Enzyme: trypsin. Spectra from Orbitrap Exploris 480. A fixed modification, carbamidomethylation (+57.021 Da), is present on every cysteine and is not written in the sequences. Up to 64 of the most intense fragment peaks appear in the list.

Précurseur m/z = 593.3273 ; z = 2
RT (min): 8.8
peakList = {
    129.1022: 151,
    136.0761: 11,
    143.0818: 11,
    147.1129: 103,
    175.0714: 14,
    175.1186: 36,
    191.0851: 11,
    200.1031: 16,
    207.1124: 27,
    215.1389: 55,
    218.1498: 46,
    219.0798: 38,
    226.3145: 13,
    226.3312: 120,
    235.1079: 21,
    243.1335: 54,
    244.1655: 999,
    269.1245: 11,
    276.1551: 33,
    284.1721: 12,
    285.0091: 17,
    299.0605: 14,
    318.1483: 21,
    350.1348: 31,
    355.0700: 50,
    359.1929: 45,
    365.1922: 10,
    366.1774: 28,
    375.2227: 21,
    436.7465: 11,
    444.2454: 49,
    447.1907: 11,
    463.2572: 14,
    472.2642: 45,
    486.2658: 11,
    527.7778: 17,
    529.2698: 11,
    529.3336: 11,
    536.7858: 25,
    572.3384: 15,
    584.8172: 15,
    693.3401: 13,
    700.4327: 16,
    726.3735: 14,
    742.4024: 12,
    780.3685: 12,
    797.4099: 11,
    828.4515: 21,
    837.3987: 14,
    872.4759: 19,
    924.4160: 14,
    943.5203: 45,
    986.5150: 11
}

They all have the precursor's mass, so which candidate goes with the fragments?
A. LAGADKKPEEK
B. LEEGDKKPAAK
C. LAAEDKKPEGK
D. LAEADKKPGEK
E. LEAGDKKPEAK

LEAGDKKPEAK, choice E. Matched fragment ions of the b and y series: 3 for A, 6 for B, 2 for C, 5 for D and 12 for E.

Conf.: firm
Peak annotations:
y1-H2O	129.1022
y1	147.1129
a2	215.1389
y2	218.1498
b2	243.1335
y8^2	436.7465
y4	444.2454
y9-H2O^2	463.2572
y9^2	472.2642
y10-H2O^2	527.7778
y10^2	536.7858
y5	572.3384
precursor-NH3^2	584.8172
y6	700.4327
b7	742.4024
y8	872.4759
y9	943.5203